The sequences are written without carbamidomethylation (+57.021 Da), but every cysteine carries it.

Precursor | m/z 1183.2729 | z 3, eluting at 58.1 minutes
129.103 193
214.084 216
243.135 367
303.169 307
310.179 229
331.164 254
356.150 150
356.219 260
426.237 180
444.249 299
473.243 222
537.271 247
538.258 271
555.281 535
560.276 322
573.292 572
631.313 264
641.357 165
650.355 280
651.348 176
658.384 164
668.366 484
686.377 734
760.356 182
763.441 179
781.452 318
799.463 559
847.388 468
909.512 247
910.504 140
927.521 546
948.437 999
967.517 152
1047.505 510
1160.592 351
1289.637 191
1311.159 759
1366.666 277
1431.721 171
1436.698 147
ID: SSGVLEILQPEEIKLQEAM[Oxidation]FELVTSEASYYK
Reliability: 0.99
Theoretical neutral mass: 3546.7691 Da
Mass error: +7.8 ppm
Share of listed intensity explained: 88%
Bonds covered: 17 of 30
Protein: Ephexin-1 (NGEF, Q8N5V2)
Residues: 260-290
Species: Homo sapiens
Residues whose order the peaks leave open: S1-V4, P10-M19, Y30-K31
Annotation:
- 310.179: y(2) +YK
- 473.243: y(3) +Y
- 560.276: y(4) +S
- 631.313: y(5) +A
- 760.356: y(6) +E
- 847.388: y(7) +S
- 948.437: y(8) +T
- 1047.505: y(9) +V
- 1160.592: y(10) +L
- 1289.637: y(11) +E
- 1436.698: y(12) +F
- 1311.159: y(22)^2+
- 1431.721: y(24)^2+ +LQ
- 331.164: b(4)
- 444.249: b(5) +L
- 573.292: b(6) +E
- 686.377: b(7) +I
- 799.463: b(8) +L
- 927.521: b(9) +Q
- 129.103: y(1)-18
- 1366.666: y(23)-17^2+
- 214.084: b(3)-18
- 426.237: b(5)-18
- 555.281: b(6)-18
- 668.366: b(7)-18
- 781.452: b(8)-18
- 909.512: b(9)-18
- 303.169: a(4)
- 658.384: a(7)
- 243.135: LE internal
- 356.150: PEE internal
- 356.219: LEI internal

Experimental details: Taxon: Homo sapiens. Digestion enzyme: trypsin. For these spectra the fragmentation method was HCD.